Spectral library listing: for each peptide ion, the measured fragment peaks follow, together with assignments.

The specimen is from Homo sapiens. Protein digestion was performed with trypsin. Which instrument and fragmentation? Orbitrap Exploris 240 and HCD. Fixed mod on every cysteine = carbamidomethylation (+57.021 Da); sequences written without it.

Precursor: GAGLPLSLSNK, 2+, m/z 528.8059
928.552		5 = y9
898.463		13
814.441		9
758.441		100 = y7
741.419		12 = y7-17
733.366		6
667.354		6
661.384		11 = y6
638.337		9
636.280		6
549.302		7
548.306		24 = y5
519.292		8
499.339		5
461.274		12 = y4
449.731		7
432.229		6
411.259		6 = int(LPLS)
393.252		6
379.725		25 = y7(2+)
348.187		17 = y3
299.172		9 = b4
298.177		17 = int(PLS)
271.176		49 = a4
267.151		8
267.115		6
261.156		9 = y2
254.150		7
253.165		8
244.131		6 = y2-17
228.136		6
227.176		6
226.119		5
217.080		7
215.139		9
214.156		8
211.144		13
205.098		7
201.123		13
199.181		9
197.128		25
196.145		6
187.109		5
186.087		63 = b3
185.165		7
183.149		18
177.103		9
175.119		19
173.129		7
171.113		7
169.134		9
159.092		7
158.093		7 = a3
155.082		6
147.113		31 = y1
143.118		28
141.066		8
136.076		14
130.086		16 = y1-17
129.102		52 = y1-18
129.066		24 = b2
127.087		6
120.081		58
110.071		33
Probability: 99%

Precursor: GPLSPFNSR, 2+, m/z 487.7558
820.431		35 = y7
802.419		4 = y7-18
789.396		5
707.348		71 = y6
689.334		5 = y6-18
632.358		5
620.316		100 = y5
603.282		12
523.260		7 = y4
482.214		5
471.219		32
470.232		19
460.216		21
428.212		7
376.194		5 = y3
375.224		8
374.166		7
359.167		18 = y3-17
357.216		5
355.197		8 = b4
337.187		8 = b4-18
327.203		8 = a4
319.110		12
314.136		5
310.661		10 = y5(2+)
287.135		5
268.166		13 = b3
262.147		5
260.197		58
250.156		9 = b3-18
245.125		5 = y2-17
244.166		12
242.187		7
242.113		6
240.170		7 = a3
240.097		5
229.118		11
228.134		10
226.120		5
217.082		5
201.123		10 = int(LS)
199.180		7
187.107		6
185.128		5
185.092		8 = int(SP)
183.149		12
175.119		70 = y1
173.129		6 = int(LS-28)
167.081		5 = int(SP-18)
158.092		8 = y1-17
157.134		13
155.082		88 = b2
147.113		30
136.076		10
130.087		12
129.102		28
129.066		5
127.087		79 = a2
120.081		29 = imm(F)
115.087		6
112.087		8 = imm(R-17)
110.071		13
104.053		5
102.055		10
Probability: 99%

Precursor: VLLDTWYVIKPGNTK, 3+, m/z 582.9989
1205.642		5
1019.582		28 = y9
873.442		9
856.533		24 = y8
795.496		6
789.879		7
768.414		8
767.877		10
759.398		9 = y13-17(2+)
758.451		10
757.457		24 = y7
719.342		5
711.879		7
711.386		11
688.356		7
654.364		7 = y11(2+) isotope
653.865		6 = y11(2+)
644.373		30 = y6
643.380		5
603.841		5
564.290		10
559.318		13
526.922		5
526.167		5
516.278		73 = y5
510.298		7 = y9(2+)
498.255		8
493.251		8
475.238		5
451.195		6 = int(TWY)
449.220		5 = int(WYV)
446.238		16
403.163		10 = int(DTW)
392.202		23
375.199		7
362.204		6 = y3
330.168		12 = int(LDT)
312.155		5 = int(LDT-18)
304.188		12
288.136		9
286.178		14
279.116		100
260.140		10
256.166		8
251.153		7
251.122		63
243.134		5
229.118		15
227.173		6
217.082		6
215.139		39
213.160		25 = b2
210.026		5
203.102		8
201.123		20
201.087		5
199.180		17
191.102		24
187.145		12
185.165		73 = a2
185.129		10
175.120		22
159.092		39 = imm(W)
157.134		9
Probability: 99%

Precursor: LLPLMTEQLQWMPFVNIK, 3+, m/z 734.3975
1167.625		4
1162.620		5 = y9
1145.581		7 = y9-17
1127.569		4
1110.516		4
1054.531		5
1039.593		5 = b9
1034.550		25 = y8
1016.565		6
945.948		5
942.493		6
941.476		16
926.508		7 = b8
923.489		4
917.473		4
916.512		4
906.426		4
848.472		22 = y7
830.447		4
813.420		15
796.396		4
795.409		4
717.430		100 = y6
701.337		6
700.326		23
682.319		6
674.388		4
620.379		9 = y5
589.296		6
572.799		5
572.274		8 = int(PLMTE)
571.324		13 = int(PFVNI)
543.327		9
473.308		12 = y4
472.241		4 = int(TEQL)
458.239		17 = int(PFVN)
443.234		4 = int(PLMT)
425.227		4
407.215		6
374.241		20 = y3
359.218		16 = y6(2+)
357.214		4 = y3-17
350.668		5
345.206		4
344.198		7 = int(PFV)
342.184		5 = int(PLM)
332.234		4
256.146		4
245.130		13 = int(PF)
242.150		9 = int(QL)
228.134		7 = int(NI)
227.175		15 = b2
217.133		6 = int(PF-28)
214.119		5 = int(VN)
211.145		13 = int(LP)
201.123		5
200.139		5 = int(NI-28)
199.180		47 = a2
197.129		5
183.149		16 = int(LP-28)
173.129		6
159.107		5
159.092		70 = imm(W)
159.075		6
Probability: 99%